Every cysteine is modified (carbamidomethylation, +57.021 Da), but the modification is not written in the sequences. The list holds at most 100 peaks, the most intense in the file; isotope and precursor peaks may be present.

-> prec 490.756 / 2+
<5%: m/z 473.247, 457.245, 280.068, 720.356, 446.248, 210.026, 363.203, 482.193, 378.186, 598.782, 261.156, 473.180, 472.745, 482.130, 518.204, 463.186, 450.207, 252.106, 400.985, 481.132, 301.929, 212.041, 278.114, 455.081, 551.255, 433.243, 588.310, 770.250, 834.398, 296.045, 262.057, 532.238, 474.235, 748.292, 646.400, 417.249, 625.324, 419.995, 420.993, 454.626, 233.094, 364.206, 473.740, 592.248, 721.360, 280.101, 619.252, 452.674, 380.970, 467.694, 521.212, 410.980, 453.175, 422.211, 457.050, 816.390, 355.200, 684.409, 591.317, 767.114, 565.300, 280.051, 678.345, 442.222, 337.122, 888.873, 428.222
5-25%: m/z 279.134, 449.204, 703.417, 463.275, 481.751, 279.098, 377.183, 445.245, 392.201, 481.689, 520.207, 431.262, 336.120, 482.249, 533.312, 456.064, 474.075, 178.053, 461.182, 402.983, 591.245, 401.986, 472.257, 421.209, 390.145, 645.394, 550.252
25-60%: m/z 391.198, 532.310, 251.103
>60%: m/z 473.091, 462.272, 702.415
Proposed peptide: DYGLTGINK - confident, 99%
Matched intensity: 36%
Cleavages seen: 7 of 8
Measured neutral mass: 979.497 Da
Order not shown by the fragments: G6-I7
Identified fragments:
y2 261.156
y4 431.262
y5 532.310
y6 645.394
y7 702.415
y8++ 433.243
b2 279.098
b3 336.120
b4 449.204
b5 550.252
b7 720.356
b8 834.398
y7-H2O 684.409
b5-H2O 532.238
b8-H2O 816.390
a2 251.103
a4 421.209
prec-H2O++ 481.751
a2 isotope 252.106
b3 isotope 337.122
a4 isotope 422.211
b4 isotope 450.207
prec-H2O++ isotope 482.249
y5 isotope 533.312
b5 isotope 551.255
y6 isotope 646.400
y7 isotope 703.417
b7 isotope 721.360

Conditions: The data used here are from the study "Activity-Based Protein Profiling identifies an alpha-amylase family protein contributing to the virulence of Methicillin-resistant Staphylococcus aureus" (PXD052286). Species sampled: Staphylococcus aureus. Live cells labelled with biotinylated probes (2 µM) or DMSO, lysed in RIPA, streptavidin enrichment, on-bead trypsin digestion, C18 cleanup; nanoLC C18 60 min gradient, Orbitrap Exploris 480 DDA Top20; Proteome Discoverer 2.5. Experimental condition: strain: USA300 JE2; material: cells; medium: tryptic soy agar with 100 mM MgCl2; time: 24 h growth; extract: streptavidin enrichment of probe-labelled proteins. The digesting enzyme was trypsin. The technique used to fragment the peptides was CID.